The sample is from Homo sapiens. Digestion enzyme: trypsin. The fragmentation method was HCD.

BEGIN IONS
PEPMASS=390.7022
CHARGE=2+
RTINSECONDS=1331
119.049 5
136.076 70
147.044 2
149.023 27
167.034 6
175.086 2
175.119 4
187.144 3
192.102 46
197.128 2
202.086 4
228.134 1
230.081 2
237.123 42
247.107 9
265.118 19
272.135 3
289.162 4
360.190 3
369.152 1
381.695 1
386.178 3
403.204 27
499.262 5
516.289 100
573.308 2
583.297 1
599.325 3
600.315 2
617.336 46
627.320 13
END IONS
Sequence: YTLNNR (prob. 0.99)
Chemical formula: C33H53N11O11
Share of listed intensity explained: 75%
Bonds covered: 5 of 5
Protein match: Glutamyl aminopeptidase (ENPEP, Q07075)
Protein's organism: Homo sapiens
Measured neutral mass: 779.390 Da
Peak labels: y1+ at 175.119 | y2+ at 289.162 | y3+ at 403.204 | y4+ at 516.289 | y5+ at 617.336 | b2+ at 265.118 | y2-NH3+ at 272.135 | y3-NH3+ at 386.178 | y4-NH3+ at 499.262 | y5-H2O+ at 599.325 | y5-NH3+ at 600.315 | b2-H2O+ at 247.107 | b3-H2O+ at 360.190 | a2+ at 237.123 | precursor-H2O++ at 381.695 | internal LN at 228.134 | imm(Y) at 136.076